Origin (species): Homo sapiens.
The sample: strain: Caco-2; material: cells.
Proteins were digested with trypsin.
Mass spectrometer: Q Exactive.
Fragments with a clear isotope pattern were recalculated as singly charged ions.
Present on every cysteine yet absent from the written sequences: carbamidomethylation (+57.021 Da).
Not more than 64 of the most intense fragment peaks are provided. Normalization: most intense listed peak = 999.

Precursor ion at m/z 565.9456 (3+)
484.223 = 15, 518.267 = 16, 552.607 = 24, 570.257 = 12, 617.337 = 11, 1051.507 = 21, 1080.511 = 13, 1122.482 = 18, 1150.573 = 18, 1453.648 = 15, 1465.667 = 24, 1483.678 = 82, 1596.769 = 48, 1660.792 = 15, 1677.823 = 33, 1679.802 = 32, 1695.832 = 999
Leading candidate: VIGLSSDLQQVGGASAR and a calcium ion in place of two protons (+37.947 Da), position not fixed by the fragments
Probability correct: 40%
Competing matches: none close
Annotated peaks:
518.267,y6
617.337,y7
570.257,y11(2+)
1483.678,y15
1596.769,y16
1122.482,y11-NH3
1465.667,y15-H2O
1695.832,precursor